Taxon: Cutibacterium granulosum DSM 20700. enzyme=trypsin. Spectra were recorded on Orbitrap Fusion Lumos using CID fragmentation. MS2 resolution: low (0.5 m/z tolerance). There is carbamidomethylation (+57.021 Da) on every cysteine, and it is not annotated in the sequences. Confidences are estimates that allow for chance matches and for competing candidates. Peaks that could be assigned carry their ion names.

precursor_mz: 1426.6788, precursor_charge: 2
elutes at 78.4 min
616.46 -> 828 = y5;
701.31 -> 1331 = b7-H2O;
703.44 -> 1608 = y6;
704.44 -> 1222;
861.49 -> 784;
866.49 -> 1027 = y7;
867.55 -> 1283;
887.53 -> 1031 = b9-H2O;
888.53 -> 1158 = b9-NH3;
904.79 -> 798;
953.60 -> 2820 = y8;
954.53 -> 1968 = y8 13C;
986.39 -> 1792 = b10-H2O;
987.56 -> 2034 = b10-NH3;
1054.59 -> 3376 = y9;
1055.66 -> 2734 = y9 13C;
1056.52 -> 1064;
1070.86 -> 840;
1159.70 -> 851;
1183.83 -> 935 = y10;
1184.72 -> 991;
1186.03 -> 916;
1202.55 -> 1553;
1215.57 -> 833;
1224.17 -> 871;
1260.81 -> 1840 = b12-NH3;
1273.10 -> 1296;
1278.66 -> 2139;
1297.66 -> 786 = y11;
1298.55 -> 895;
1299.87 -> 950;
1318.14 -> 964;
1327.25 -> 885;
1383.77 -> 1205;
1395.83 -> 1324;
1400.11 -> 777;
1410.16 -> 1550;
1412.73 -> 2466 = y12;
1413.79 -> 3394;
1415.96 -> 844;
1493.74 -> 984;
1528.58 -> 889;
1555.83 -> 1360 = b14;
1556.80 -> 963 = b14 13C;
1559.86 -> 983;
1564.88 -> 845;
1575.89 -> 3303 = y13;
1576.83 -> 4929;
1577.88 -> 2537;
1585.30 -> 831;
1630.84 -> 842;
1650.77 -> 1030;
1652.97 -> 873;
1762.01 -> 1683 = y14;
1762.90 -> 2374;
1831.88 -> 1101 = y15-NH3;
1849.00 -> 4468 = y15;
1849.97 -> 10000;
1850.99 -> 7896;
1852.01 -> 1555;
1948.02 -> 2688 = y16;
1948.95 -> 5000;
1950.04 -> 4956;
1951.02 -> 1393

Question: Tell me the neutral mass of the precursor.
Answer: Multiplying (m/z − 1.00728) by 2 gives a neutral mass of 2851.343 Da.

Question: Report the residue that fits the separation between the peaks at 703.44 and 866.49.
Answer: The gap comes to 163.05. The residue that fits is tyrosine (Y), residue mass 163.06.

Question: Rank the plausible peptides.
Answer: SIQGDFASVVSWYDNETSYSSQLLR (high, 99%)

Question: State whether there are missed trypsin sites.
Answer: Zero missed sites.

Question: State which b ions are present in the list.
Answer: b14.

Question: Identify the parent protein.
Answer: Glyceraldehyde-3-phosphate dehydrogenase (H641_02147, U1FE67), residues 298 to 322.

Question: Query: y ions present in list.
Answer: y5, y6, y7, y8, y9, y10, y11, y12, y13, y14, y15 and y16.